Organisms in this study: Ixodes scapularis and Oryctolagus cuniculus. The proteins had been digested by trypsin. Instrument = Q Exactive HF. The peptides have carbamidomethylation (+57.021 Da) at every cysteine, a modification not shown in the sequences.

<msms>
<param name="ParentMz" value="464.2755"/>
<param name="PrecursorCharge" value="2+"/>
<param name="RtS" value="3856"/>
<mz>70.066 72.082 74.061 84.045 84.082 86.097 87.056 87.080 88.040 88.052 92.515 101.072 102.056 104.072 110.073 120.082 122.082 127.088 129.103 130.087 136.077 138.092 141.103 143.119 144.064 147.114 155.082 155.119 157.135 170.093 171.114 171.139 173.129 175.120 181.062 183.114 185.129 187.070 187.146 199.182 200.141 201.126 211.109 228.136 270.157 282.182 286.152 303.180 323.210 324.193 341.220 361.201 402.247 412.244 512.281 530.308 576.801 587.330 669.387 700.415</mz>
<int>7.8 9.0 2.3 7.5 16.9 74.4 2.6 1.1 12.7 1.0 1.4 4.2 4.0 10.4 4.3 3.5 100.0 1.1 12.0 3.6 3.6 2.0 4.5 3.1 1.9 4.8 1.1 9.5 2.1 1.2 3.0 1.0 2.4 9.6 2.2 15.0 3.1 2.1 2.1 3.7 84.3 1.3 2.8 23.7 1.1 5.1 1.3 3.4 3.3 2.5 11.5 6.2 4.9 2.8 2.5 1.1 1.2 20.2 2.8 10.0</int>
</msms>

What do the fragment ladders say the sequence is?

Precursor m/z 464.2755, charge 2+, neutral mass 926.536 Da.

With water plus a proton (19.018) as the starting point, the y ladder from the C-terminus reads:
y1 175.120: +156.102 = R
y2 303.180: +128.060 = Q
y3 402.247: +99.067 = V
y4 530.308: +128.061 = Q
y5 587.330: +57.022 = G
y6 700.415: +113.085 = L/I
MH+ minus the last y ion: 227.13 = perhaps A + R, or L/I + N, or Q + V (order unknown)

From a start of one proton (1.007), the b ions read from the N-terminal end:
b2 228.136: +227.129 = perhaps A + R, or L/I + N, or Q + V (order unknown)
b3 341.220: +113.084 = L/I

These singly charged ions give only part of the sequence: [227.129]LGQVQR. L stands for leucine or isoleucine, which have the same mass.

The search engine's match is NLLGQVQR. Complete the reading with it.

- NL: calculated 227.127, observed 227.129
Calculated mass 926.530 Da; observed 926.536 Da.

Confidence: 99%
Fragment ions: 72.082 immonium V, 84.045 immonium Q-NH3, 86.097 immonium L/I, 87.056 a1, 101.072 immonium Q, 143.119 internal-LG-CO, 171.114 internal-LG, 175.120 y1, 200.141 a2, 211.109 b2-NH3, 228.136 b2, 286.152 y2-NH3, 303.180 y2, 323.210 b3-H2O, 324.193 b3-NH3, 341.220 b3, 402.247 y3, 530.308 y4, 587.330 y5, 700.415 y6